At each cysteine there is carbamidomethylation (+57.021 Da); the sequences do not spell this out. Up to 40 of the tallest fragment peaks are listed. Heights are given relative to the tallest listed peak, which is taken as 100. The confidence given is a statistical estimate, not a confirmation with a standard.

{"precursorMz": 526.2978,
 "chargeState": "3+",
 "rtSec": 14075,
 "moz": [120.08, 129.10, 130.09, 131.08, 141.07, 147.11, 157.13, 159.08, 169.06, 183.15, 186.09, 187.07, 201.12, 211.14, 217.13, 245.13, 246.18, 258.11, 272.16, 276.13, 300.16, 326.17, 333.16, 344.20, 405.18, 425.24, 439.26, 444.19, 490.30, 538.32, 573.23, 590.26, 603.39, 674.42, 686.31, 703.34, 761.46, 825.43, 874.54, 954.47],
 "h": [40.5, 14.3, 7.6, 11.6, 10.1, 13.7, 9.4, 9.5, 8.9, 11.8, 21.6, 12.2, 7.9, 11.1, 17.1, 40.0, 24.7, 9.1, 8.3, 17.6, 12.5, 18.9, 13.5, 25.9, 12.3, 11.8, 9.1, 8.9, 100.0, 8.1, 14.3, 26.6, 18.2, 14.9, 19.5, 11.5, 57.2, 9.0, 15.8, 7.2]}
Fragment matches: {"immonium F": 120.08, "y1-H2O": 129.10, "y1-NH3": 130.09, "SA-CO internal": 131.08, "SA-H2O internal": 141.07, "y1": 147.11, "SA internal": 159.08, "b2-NH3": 169.06, "LP-CO internal": 183.15, "b2": 186.09, "IS internal": 201.12, "LP internal": 211.14, "PF-CO internal": 217.13, "PF internal": 245.13, "y2": 246.18, "QE internal": 258.11, "ISA internal": 272.16, "FQ internal": 276.13, "b3": 333.16, "PFV internal": 344.20, "FQE internal": 405.18, "b4-NH3": 444.19, "y4": 490.30, "b5-NH3": 573.23, "b5": 590.26, "y5": 603.39, "y6": 674.42, "b6-NH3": 686.31, "b6": 703.34, "y7": 761.46, "y8": 874.54}
Interpretation: ANFQEIISALPFVK - secure, 99%
Modifications: none; Chemical formula: C75H117N17O20; Theoretical neutral mass: 1575.8661 Da; Source protein: Protein TANC1 (TANC1, Q9C0D5); Position in protein: 631-644; Protein's organism: Homo sapiens; Order not shown by the fragments: A1-N2, Q4-E5, P11-F12

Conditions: Organism(s): Homo sapiens. The sample: material: cell line; strain: COV318. The proteins were cleaved with trypsin. How were the ions fragmented? By HCD.